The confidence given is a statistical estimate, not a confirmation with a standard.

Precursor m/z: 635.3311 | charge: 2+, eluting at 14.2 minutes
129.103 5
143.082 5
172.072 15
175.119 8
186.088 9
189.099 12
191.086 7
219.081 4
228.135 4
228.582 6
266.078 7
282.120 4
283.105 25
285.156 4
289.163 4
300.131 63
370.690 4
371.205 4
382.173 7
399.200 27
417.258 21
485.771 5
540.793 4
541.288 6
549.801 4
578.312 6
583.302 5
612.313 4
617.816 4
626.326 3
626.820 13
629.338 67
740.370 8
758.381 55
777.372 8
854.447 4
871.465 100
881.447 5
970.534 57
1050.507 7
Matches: {"NGQVIEPDKNR": "99%"}
Modifications: none
Molecular formula: C52H88N18O19
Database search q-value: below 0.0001
Species: Homo sapiens
Interpreted peaks:
- y_1, 175.119
- y_2, 289.163
- y_3, 417.258
- y_5, 629.338
- y_6, 758.381
- y_7, 871.465
- y_8, 970.534
- y_8 2+, 485.771
- y_9 2+, 549.801
- y_10 2+, 578.312
- b_2, 172.072
- b_3, 300.131
- b_4, 399.200
- y_5-NH3, 612.313
- y_6-H2O, 740.370
- y_6-H2O 2+, 370.690
- y_7-NH3, 854.447
- y_9-H2O 2+, 540.793
- y_9-NH3 2+, 541.288
- b_3-H2O, 282.120
- b_3-NH3, 283.105
- b_4-NH3, 382.173
- a_4, 371.205
- precursor-H2O 2+, 626.326
- precursor-NH3 2+, 626.820
- internal-GQ, 186.088
- internal-QV, 228.135
- internal-GQV, 285.156

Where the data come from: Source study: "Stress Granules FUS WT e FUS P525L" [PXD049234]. organism=Homo sapiens. Sample details: material: stress granule immunoprecipitate; genotype: FUS P525L; treatment: anti-GFP pull-down (GFP-G3BP1); stress: sodium arsenite 0.5 mM. Protease used: trypsin. Tandem mass spectra were obtained on Orbitrap Exploris 480 by means of HCD fragmentation.